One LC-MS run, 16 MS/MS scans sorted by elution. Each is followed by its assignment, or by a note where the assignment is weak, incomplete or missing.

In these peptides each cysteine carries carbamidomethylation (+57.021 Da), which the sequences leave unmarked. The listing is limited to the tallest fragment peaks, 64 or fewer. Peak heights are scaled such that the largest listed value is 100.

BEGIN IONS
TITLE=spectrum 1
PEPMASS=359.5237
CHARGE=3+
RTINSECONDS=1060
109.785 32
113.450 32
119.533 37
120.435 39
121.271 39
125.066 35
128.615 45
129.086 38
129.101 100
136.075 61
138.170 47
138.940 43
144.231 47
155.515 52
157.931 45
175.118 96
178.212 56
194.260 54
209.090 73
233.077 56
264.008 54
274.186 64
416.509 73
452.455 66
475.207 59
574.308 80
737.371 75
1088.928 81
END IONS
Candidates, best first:
- NKPYYHVR | 0.95
Share of listed intensity explained: 26%
Source protein: Peptide chain release factor 3 (prfC, A5FIJ7)
Location: 326-333
Protein's organism: Flavobacterium johnsoniae
Stretches of unproven order: N1-P3, Y5-H6
Matched peaks: {"y2-NH3 2+": 129.086, "Y immonium": 136.075, "y1": 175.118, "y2": 274.186, "y4": 574.308, "y5": 737.371}

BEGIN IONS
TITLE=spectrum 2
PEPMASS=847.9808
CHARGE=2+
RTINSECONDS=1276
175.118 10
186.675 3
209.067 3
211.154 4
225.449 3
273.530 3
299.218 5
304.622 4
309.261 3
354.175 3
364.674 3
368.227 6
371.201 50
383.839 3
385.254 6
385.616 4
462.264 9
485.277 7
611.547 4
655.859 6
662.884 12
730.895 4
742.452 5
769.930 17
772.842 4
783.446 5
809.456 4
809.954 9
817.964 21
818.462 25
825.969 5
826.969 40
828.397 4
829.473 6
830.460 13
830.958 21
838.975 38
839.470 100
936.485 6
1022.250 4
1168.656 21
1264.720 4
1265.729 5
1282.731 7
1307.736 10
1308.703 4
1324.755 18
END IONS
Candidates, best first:
- RVDRPSLEQTKPIR | 0.90
Share of listed intensity explained: 56%
Source protein: TonB-dependent receptor, plug (Fjoh_0252, A5FND7)
Location: 540-553
Protein's organism: Flavobacterium johnsoniae
Stretches of unproven order: V2-D3, P5-E8, Q9-K11, P12-I13
Matched peaks: {"y1": 175.118, "b3-NH3": 354.175, "y3-NH3": 368.227, "b3": 371.201, "y3": 385.254, "b11 2+": 655.859, "y11 2+": 662.884, "y6": 742.452, "y13 2+": 769.930, "p-H2O 2+": 838.975, "p-NH3 2+": 839.470, "b8-NH3": 936.485, "y10": 1168.656, "y11-NH3": 1307.736, "y11": 1324.755}

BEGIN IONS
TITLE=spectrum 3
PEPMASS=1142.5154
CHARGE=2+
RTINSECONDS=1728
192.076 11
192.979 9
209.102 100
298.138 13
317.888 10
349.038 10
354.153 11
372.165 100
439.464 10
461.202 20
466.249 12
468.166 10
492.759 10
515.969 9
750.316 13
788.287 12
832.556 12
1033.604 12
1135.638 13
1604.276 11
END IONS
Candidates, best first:
- AHYPAEYM(ox)AAVLSNNM(ox)NDIK | 0.60
Matched peaks: {"b2": 209.102, "PAE internal": 298.138, "b3-H2O": 354.153, "b3": 372.165, "YPAE internal": 461.202}

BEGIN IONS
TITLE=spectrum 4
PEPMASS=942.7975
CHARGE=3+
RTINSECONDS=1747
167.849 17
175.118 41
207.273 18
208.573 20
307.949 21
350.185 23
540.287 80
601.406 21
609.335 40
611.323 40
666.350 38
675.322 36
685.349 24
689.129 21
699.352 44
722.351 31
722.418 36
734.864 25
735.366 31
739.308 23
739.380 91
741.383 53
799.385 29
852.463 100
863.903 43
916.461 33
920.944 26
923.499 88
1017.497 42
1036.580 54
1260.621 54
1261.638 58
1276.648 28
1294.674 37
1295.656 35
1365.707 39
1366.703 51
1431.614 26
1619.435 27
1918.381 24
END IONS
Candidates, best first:
- GILSTHLHSEGQHAEELALQAPGM(ox)GAR | 0.90
Share of listed intensity explained: 63%
Source protein: Beta-ketoacyl-[acyl-carrier-protein] synthase III (fabH, A5FNC5)
Location: 179-205
Protein's organism: Flavobacterium johnsoniae
Stretches of unproven order: G1-H6, H8-Q12, L17-A18, L19-Q20, A21-A26
Matched peaks: {"y1": 175.118, "y6-CH4SO": 540.287, "b6": 609.335, "y7-CH4SO": 611.323, "y7": 675.322, "b13 2+": 699.352, "b7": 722.418, "b14 2+": 734.864, "b14 2+ 13C": 735.366, "y8-CH4SO": 739.380, "b15 2+": 799.385, "y9-CH4SO": 852.463, "b16 2+": 863.903, "y9": 916.461, "y10-CH4SO": 923.499, "y11-CH4SO": 1036.580, "b12": 1260.621, "y13-CH4SO": 1294.674, "y14-CH4SO": 1365.707, "y14-CH4SO 13C": 1366.703}

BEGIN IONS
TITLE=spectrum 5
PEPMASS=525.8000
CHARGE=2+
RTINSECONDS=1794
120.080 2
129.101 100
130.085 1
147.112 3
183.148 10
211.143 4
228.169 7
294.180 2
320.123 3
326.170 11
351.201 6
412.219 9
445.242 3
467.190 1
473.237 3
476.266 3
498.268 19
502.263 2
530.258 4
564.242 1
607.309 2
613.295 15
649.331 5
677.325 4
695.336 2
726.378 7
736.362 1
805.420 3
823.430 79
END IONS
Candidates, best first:
- VKPIDFGFK | 0.99
Share of listed intensity explained: 92%
Source protein: DNA 3'-5' helicase (Fjoh_3773, A5FDD0)
Location: 702-710
Protein's organism: Flavobacterium johnsoniae
Stretches of unproven order: none
Matched peaks: {"F immonium": 120.080, "y1-H2O": 129.101, "y1-NH3": 130.085, "y1": 147.112, "b2-NH3": 211.143, "b2": 228.169, "y2": 294.180, "DFG internal": 320.123, "PID internal": 326.170, "y3": 351.201, "y7 2+": 412.219, "DFGF internal": 467.190, "PIDF internal": 473.237, "y8 2+": 476.266, "y4": 498.268, "PIDFG internal": 530.258, "y5": 613.295, "PIDFGF internal": 677.325, "y6": 726.378, "y7-H2O": 805.420, "y7": 823.430}

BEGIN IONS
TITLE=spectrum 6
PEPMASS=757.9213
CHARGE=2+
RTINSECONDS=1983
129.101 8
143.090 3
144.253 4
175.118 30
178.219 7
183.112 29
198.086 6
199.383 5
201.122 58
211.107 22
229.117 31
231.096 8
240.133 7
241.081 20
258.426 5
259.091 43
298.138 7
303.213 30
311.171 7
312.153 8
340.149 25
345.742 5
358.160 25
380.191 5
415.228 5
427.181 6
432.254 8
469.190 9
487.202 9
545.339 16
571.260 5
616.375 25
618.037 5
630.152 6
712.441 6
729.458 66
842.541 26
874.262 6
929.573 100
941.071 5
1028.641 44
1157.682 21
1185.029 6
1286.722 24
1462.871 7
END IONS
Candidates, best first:
- EVEEVSILALEKR | 0.99
Share of listed intensity explained: 80%
Source protein: DUF3050 domain-containing protein (Fjoh_1289, A5FKE4)
Location: 230-242
Protein's organism: Flavobacterium johnsoniae
Stretches of unproven order: E1-V2
Matched peaks: {"y1": 175.118, "a2": 201.122, "b2-H2O": 211.107, "b2": 229.117, "EE-CO internal": 231.096, "EE-H2O internal": 241.081, "EE internal": 259.091, "y2": 303.213, "b3-H2O": 340.149, "b3": 358.160, "y3-NH3": 415.228, "y3": 432.254, "b4-H2O": 469.190, "b4": 487.202, "y4": 545.339, "y5": 616.375, "y6": 729.458, "y7": 842.541, "y8": 929.573, "y9": 1028.641, "y10": 1157.682, "y11": 1286.722}

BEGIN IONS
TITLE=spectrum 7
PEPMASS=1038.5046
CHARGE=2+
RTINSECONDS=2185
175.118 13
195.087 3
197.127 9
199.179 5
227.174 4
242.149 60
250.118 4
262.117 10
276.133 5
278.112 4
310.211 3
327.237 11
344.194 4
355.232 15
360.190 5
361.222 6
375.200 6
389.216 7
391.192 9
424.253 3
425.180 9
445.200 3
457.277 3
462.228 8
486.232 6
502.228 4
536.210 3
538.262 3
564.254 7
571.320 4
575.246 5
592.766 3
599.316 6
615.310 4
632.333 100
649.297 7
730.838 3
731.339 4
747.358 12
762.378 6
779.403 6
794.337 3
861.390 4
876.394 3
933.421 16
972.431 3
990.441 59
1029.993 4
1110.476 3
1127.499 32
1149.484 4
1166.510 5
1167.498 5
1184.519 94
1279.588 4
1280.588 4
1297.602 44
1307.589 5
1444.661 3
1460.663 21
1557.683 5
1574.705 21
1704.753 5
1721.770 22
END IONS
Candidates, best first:
- GALIFNYLGHGGEDGLASER | 0.99
Share of listed intensity explained: 89%
Source protein: Gingipain domain-containing protein (Fjoh_1556, A5FJM8)
Location: 780-799
Protein's organism: Flavobacterium johnsoniae
Stretches of unproven order: G1-L3, G15-L16, S18-E19
Matched peaks: {"y1": 175.118, "GH internal": 195.087, "LI-CO internal": 199.179, "LI internal": 227.174, "b3": 242.149, "NY-CO internal": 250.118, "FN internal": 262.117, "NY internal": 278.112, "a4": 327.237, "b4": 355.232, "IFN internal": 375.200, "y3": 391.192, "FNY internal": 425.180, "y4-NH3": 445.200, "y4": 462.228, "IFNY internal": 538.262, "y11 2+": 564.254, "y12 2+": 592.766, "b6-NH3": 599.316, "y6-NH3": 615.310, "y6": 632.333, "y14 2+": 730.838, "y14 2+ 13C": 731.339, "y7": 747.358, "b7-NH3": 762.378, "b7": 779.403, "y16 2+": 861.390, "y8": 876.394, "y9": 933.421, "y10-H2O": 972.431, "y10": 990.441, "p-NH3 2+": 1029.993, "y11-NH3": 1110.476, "y11": 1127.499, "y12-H2O": 1166.510, "y12-NH3": 1167.498, "y12": 1184.519, "y13-H2O": 1279.588, "y13-NH3": 1280.588, "y13": 1297.602, "b14": 1444.661, "y14": 1460.663, "y15-NH3": 1557.683, "y15": 1574.705, "y16-NH3": 1704.753, "y16": 1721.770}

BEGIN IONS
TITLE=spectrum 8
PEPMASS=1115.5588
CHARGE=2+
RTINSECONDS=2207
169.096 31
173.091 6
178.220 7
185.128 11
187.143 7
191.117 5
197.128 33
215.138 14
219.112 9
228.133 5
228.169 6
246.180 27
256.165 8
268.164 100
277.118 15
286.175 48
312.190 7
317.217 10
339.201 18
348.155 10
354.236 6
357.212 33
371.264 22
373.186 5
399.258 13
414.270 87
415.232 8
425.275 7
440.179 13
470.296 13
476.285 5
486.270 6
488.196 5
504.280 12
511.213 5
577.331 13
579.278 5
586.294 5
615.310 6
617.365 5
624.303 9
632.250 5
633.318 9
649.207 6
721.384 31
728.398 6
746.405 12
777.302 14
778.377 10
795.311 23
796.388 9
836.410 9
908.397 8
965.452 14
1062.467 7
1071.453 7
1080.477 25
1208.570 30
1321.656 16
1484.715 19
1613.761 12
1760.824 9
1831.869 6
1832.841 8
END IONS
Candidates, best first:
- ITALAFEYIKDEDGSYPAVK | 0.99
Share of listed intensity explained: 78%
Source protein: alanine dehydrogenase (Fjoh_2909, A5FFU7)
Location: 140-159
Protein's organism: Flavobacterium johnsoniae
Stretches of unproven order: I1-T2, G14-S15, V19-K20
Matched peaks: {"PA internal": 169.096, "TA internal": 173.091, "AL internal": 185.128, "a2": 187.143, "AF-CO internal": 191.117, "b2-H2O": 197.128, "b2": 215.138, "AF internal": 219.112, "y2-H2O": 228.169, "y2": 246.180, "ALA internal": 256.165, "b3-H2O": 268.164, "FE internal": 277.118, "b3": 286.175, "y3": 317.217, "AFE internal": 348.155, "IKD internal": 357.212, "a4": 371.264, "b4": 399.258, "y4": 414.270, "FEY internal": 440.179, "b5": 470.296, "KDED internal": 488.196, "AFEY internal": 511.213, "y5": 577.331, "b6": 617.365, "y7": 721.384, "b7-H2O": 728.398, "b7": 746.405, "y8": 836.410, "y9": 965.452, "y10-H2O": 1062.467, "y10": 1080.477, "y11": 1208.570, "y12": 1321.656, "y13": 1484.715, "y14": 1613.761, "y15": 1760.824, "y16": 1831.869}

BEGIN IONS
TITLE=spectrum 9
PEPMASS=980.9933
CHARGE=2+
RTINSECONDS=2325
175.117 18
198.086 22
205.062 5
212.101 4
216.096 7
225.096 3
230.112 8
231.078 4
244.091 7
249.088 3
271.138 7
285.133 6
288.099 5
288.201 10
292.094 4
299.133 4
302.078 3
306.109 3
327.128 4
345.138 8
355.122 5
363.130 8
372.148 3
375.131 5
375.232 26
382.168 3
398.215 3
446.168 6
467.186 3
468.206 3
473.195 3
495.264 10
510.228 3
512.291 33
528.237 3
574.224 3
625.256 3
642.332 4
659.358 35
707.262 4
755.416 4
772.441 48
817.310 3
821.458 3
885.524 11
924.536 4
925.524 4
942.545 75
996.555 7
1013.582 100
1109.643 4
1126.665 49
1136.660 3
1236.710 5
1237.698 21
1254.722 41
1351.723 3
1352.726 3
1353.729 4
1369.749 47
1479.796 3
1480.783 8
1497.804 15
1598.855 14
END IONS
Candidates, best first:
- ASGM(ox)TQDQLAGILFHSLR | 0.99
Share of listed intensity explained: 94%
Source protein: Beta-lactamase domain protein (Fjoh_4881, A5FA92)
Location: 149-166
Protein's organism: Flavobacterium johnsoniae
Stretches of unproven order: A1-G3
Matched peaks: {"y1": 175.117, "b3-H2O": 198.086, "GM(ox) internal": 205.062, "TQ-H2O internal": 212.101, "b3": 216.096, "HS internal": 225.096, "TQ internal": 230.112, "M(ox)T-H2O internal": 231.078, "QD internal": 244.091, "M(ox)T internal": 249.088, "FH internal": 285.133, "GM(ox)T-H2O internal": 288.099, "y2": 288.201, "SGM(ox) internal": 292.094, "b4-CH4SO": 299.133, "GM(ox)T internal": 306.109, "TQD-H2O internal": 327.128, "TQD internal": 345.138, "b4": 363.130, "QDQ internal": 372.148, "y3": 375.232, "LFH internal": 398.215, "b5-H2O": 446.168, "TQDQ internal": 473.195, "y4-NH3": 495.264, "y4": 512.291, "b6-CH4SO": 528.237, "b6-H2O": 574.224, "y5-NH3": 642.332, "y5": 659.358, "b7": 707.262, "y6-NH3": 755.416, "y6": 772.441, "b8-H2O": 817.310, "y7": 885.524, "y8-H2O": 924.536, "y8-NH3": 925.524, "y8": 942.545, "y9-NH3": 996.555, "y9": 1013.582, "y10-NH3": 1109.643, "y10": 1126.665, "y11-H2O": 1236.710, "y11-NH3": 1237.698, "y11": 1254.722, "y12-NH3": 1352.726, "y12-NH3 13C": 1353.729, "y12": 1369.749, "y13-H2O": 1479.796, "y13-NH3": 1480.783, "y13": 1497.804, "y14": 1598.855}

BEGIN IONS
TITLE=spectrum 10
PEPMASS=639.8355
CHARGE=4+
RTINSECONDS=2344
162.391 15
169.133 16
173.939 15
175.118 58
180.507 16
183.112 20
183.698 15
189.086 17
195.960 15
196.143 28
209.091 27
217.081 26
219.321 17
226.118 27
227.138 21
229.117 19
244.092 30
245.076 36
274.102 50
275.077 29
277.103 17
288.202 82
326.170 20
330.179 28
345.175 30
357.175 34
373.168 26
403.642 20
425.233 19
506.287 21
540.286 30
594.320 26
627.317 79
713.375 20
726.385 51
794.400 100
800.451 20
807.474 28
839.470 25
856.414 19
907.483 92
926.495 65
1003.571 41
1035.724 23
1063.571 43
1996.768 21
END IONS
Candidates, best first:
- NKLDELNATKDQLFSIVSHDLR | 0.90
Share of listed intensity explained: 34%
Source protein: histidine kinase (Fjoh_1442, A5FJY9)
Location: 342-363
Protein's organism: Flavobacterium johnsoniae
Stretches of unproven order: N1-L6, N7-F14, H19-D20
Matched peaks: {"y1": 175.118, "b2-NH3": 226.118, "y2": 288.202, "TKD internal": 345.175, "ELN internal": 357.175, "y4": 540.286, "y5": 627.317, "b6": 713.375, "y6": 726.385, "y7": 839.470, "y8": 926.495}

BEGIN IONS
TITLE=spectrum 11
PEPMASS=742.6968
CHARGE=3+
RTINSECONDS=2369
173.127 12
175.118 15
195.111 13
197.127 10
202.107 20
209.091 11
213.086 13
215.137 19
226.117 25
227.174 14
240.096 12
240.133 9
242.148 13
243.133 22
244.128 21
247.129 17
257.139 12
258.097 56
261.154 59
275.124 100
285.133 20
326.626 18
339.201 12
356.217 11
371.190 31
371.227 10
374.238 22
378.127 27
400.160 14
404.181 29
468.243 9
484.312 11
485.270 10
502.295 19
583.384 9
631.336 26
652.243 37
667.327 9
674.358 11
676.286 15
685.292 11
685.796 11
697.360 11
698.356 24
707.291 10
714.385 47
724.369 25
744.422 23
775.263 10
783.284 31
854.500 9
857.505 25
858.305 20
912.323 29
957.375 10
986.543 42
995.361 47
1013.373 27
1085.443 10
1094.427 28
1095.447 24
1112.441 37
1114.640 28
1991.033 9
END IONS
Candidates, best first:
- HHFDDMETVKEILEQLNK | 0.99
Share of listed intensity explained: 67%
Source protein: UDP-N-acetylmuramoyl-L-alanyl-D-glutamate--2,6-diaminopimelate ligase (murE, A5FIX9)
Location: 470-487
Protein's organism: Flavobacterium johnsoniae
Stretches of unproven order: F3-D5, N17-K18
Matched peaks: {"EI-CO internal": 215.137, "IL internal": 227.174, "QL internal": 242.148, "EI internal": 243.133, "y2-NH3": 244.128, "a2": 247.129, "HF-CO internal": 257.139, "y2": 261.154, "b2": 275.124, "HF internal": 285.133, "b5 2+": 326.626, "EIL internal": 356.217, "LEQ internal": 371.190, "KEI internal": 371.227, "y3": 374.238, "FDD internal": 378.127, "HFD internal": 400.160, "b3-H2O": 404.181, "KEIL internal": 484.312, "y4-NH3": 485.270, "y4": 502.295, "y5": 631.336, "b5": 652.243, "b11-H2O 2+": 676.286, "b11 2+": 685.292, "b11 2+ 13C": 685.796, "y6": 744.422, "b6": 783.284, "y7": 857.505, "b7": 912.323, "y8": 986.543, "b8-H2O": 995.361, "b8": 1013.373, "b9-H2O": 1094.427, "b9": 1112.441, "y9": 1114.640}

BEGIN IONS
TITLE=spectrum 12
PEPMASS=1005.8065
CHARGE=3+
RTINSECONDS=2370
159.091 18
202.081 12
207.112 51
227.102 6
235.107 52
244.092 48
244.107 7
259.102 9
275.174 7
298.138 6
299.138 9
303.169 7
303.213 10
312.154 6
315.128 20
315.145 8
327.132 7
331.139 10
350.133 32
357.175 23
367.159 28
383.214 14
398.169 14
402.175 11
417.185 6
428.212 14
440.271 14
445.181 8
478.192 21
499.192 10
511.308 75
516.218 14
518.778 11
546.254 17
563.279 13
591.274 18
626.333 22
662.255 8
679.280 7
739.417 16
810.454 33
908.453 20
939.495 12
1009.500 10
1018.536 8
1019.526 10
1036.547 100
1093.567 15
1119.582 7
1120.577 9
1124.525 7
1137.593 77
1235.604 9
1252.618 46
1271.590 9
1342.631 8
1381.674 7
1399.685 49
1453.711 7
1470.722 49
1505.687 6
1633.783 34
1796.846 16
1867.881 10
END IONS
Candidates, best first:
- YADQLINSGWAYYAFDTPEALDAHRK | 0.99
Share of listed intensity explained: 84%
Source protein: Glutamate--tRNA ligase (gltX, A5FL73)
Location: 95-120
Protein's organism: Flavobacterium johnsoniae
Stretches of unproven order: Y1-A2, I6-W10, R25-K26
Matched peaks: {"W immonium": 159.091, "NS internal": 202.081, "a2": 207.112, "PE internal": 227.102, "b2": 235.107, "DQ internal": 244.092, "GW internal": 244.107, "NSG internal": 259.102, "PEA internal": 298.138, "YY-CO internal": 299.138, "y2": 303.213, "ADQ internal": 315.128, "GWA internal": 315.145, "YY internal": 327.132, "SGW internal": 331.139, "b3": 350.133, "DQL internal": 357.175, "AYY internal": 398.169, "SGWA internal": 402.175, "ADQL internal": 428.212, "y3": 440.271, "NSGW internal": 445.181, "b4": 478.192, "y4": 511.308, "y9 2+": 518.778, "a5": 563.279, "b5": 591.274, "y5": 626.333, "y6": 739.417, "y7": 810.454, "y8": 939.495, "y9-H2O": 1018.536, "y9-NH3": 1019.526, "y9": 1036.547, "y10-H2O": 1119.582, "y10-NH3": 1120.577, "y10": 1137.593, "y11-NH3": 1235.604, "y11": 1252.618, "y12-H2O": 1381.674, "y12": 1399.685, "y13-NH3": 1453.711, "y13": 1470.722, "y14": 1633.783, "y15": 1796.846, "y16": 1867.881}

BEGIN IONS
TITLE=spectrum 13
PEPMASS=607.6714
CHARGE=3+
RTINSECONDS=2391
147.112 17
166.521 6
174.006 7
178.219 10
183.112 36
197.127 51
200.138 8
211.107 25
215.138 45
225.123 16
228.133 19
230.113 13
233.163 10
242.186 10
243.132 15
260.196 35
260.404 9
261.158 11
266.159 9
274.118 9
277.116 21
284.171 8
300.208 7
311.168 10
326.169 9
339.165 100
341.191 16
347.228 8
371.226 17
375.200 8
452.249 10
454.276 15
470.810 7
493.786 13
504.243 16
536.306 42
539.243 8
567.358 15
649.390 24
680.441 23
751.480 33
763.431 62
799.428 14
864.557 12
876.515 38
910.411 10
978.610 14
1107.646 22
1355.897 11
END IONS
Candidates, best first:
- ELELTQENLALILGHK | 0.99
Share of listed intensity explained: 27%
Source protein: HTH cro/C1-type domain-containing protein (Fjoh_4110, A5FCE4)
Location: 102-117
Protein's organism: Flavobacterium johnsoniae
Stretches of unproven order: E1-L2, E3-Q6
Matched peaks: {"y1": 147.112, "a2": 215.138, "b2-H2O": 225.123, "b2": 243.132, "y2-H2O": 266.159, "y2": 284.171, "y3": 341.191, "y4": 454.276, "y5": 567.358, "y6": 680.441, "y7": 751.480, "y8": 864.557, "y9": 978.610, "y10": 1107.646}

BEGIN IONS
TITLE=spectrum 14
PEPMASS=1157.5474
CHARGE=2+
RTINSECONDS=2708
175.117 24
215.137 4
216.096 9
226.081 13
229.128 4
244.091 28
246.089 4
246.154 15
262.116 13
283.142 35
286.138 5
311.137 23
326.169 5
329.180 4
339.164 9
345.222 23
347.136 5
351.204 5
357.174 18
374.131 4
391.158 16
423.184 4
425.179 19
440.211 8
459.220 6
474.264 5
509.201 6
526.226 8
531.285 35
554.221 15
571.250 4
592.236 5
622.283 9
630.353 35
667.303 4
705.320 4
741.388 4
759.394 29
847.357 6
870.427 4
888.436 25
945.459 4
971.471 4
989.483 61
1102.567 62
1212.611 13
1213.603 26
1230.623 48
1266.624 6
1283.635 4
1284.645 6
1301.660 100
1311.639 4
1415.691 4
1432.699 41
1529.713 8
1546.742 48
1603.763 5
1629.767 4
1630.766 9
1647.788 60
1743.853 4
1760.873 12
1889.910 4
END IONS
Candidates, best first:
- YFNELTNMAQLTEEVGEVAR | 0.99
Share of listed intensity explained: 92%
Source protein: MazG nucleotide pyrophosphohydrolase (Fjoh_0509, A5FMM7)
Location: 21-40
Protein's organism: Flavobacterium johnsoniae
Stretches of unproven order: Y1-F2
Matched peaks: {"y1": 175.117, "LT internal": 215.137, "TN internal": 216.096, "NE-H2O internal": 226.081, "y2-NH3": 229.128, "NE internal": 244.091, "NM internal": 246.089, "y2": 246.154, "FN internal": 262.116, "a2": 283.142, "EVG internal": 286.138, "b2": 311.137, "LTN internal": 329.180, "NEL-H2O internal": 339.164, "y3": 345.222, "TNM internal": 347.136, "NEL internal": 357.174, "FNE internal": 391.158, "b3": 425.179, "y4": 474.264, "a4": 526.226, "y5": 531.285, "b4": 554.221, "y6": 630.353, "b5": 667.303, "y7-H2O": 741.388, "y7": 759.394, "y8-H2O": 870.427, "y8": 888.436, "y17 2+": 945.459, "y9-H2O": 971.471, "y9": 989.483, "y10": 1102.567, "y11-H2O": 1212.611, "y11-NH3": 1213.603, "y11": 1230.623, "y12-NH3": 1284.645, "y12": 1301.660, "y13": 1432.699, "y14-NH3": 1529.713, "y14": 1546.742, "y15-H2O": 1629.767, "y15-NH3": 1630.766, "y15": 1647.788, "y16-NH3": 1743.853, "y16": 1760.873, "y17": 1889.910}

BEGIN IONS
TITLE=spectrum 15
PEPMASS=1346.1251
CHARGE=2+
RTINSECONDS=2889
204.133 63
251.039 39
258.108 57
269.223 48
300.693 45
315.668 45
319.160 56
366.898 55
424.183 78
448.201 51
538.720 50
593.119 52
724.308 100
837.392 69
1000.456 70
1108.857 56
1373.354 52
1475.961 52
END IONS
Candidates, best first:
- VIEQWFGGGQDLTPYYLFEEDGK | 0.90
Share of listed intensity explained: 47%
Source protein: coproporphyrinogen oxidase (Fjoh_0950, A5FLD4)
Location: 117-139
Protein's organism: Flavobacterium johnsoniae
Stretches of unproven order: V1-Y15, F18-E19, G22-K23
Matched peaks: {"y2": 204.133, "y3": 319.160, "PYY internal": 424.183, "y4": 448.201, "y6": 724.308, "y7": 837.392, "y8": 1000.456}

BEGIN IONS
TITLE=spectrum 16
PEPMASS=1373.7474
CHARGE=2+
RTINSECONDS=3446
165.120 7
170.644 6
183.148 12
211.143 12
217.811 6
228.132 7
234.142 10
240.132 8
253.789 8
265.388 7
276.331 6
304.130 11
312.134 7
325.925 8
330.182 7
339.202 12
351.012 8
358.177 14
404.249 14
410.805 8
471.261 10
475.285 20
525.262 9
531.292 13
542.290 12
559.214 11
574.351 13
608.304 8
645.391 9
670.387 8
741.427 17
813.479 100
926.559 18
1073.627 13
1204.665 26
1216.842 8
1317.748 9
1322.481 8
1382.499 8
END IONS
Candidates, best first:
- LNASGVM(ox)PIIFAQAIMFIPAAVAGLSK | 0.90
Share of listed intensity explained: 69%
Source protein: Protein translocase subunit SecY (secY, A5FN01)
Location: 273-299
Protein's organism: Flavobacterium johnsoniae
Stretches of unproven order: L1-N2, A3-V6, M7-A14, P19-A20, G24-L25, S26-K27
Matched peaks: {"PI-CO internal": 183.148, "PI internal": 211.143, "b2": 228.132, "y2": 234.142, "PAA internal": 240.132, "GVM(ox) internal": 304.130, "PAAV internal": 339.202, "M(ox)PI internal": 358.177, "y4": 404.249, "M(ox)PII internal": 471.261, "y5": 475.285, "b6-NH3": 525.262, "b6": 542.290, "y6": 574.351, "y7": 645.391, "PIIFAQ internal": 670.387, "y9": 813.479, "y10": 926.559, "y11": 1073.627, "y12": 1204.665, "y13": 1317.748}

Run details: The origin of the sample is Flavobacterium johnsoniae UW101. The sample: strain: UW101; material: soluble fraction; extract: SDS-PAGE gel bands, trypsin digest. The protease here was trypsin. Data acquired on Orbitrap Fusion Lumos.